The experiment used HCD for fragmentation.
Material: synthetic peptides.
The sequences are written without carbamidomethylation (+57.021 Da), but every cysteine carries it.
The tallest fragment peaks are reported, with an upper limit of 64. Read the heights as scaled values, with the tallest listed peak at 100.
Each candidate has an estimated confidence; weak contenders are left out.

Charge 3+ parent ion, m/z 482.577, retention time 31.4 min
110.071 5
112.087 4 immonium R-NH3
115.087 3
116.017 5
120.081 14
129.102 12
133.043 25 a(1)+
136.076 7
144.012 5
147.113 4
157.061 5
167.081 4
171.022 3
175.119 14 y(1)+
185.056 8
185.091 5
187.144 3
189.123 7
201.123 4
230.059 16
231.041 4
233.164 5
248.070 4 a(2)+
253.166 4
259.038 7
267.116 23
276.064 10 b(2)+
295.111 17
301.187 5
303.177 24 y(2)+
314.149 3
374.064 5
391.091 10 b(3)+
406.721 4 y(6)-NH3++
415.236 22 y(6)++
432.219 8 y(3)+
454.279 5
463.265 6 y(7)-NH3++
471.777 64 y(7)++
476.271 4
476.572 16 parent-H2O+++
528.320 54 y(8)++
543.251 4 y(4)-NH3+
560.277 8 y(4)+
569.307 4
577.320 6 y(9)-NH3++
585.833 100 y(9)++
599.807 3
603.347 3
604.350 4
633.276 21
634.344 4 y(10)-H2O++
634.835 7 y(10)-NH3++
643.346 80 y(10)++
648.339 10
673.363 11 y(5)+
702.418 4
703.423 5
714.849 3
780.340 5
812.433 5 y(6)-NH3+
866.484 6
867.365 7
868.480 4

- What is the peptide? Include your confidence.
  CDDLLRLQEQR [confident]

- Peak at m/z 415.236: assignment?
  m/z 415.236 is assigned as y(6)++, that is, the last 6 residues (RLQEQR), charge 2+.

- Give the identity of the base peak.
  m/z 585.833 is labelled y(9)++, which refers to the last 9 residues (DLLRLQEQR), charge 2+.

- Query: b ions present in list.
  b2 and b3.

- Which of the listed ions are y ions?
  y1, y2, y3, y4, y5, y6, y7, y8, y9 and y10.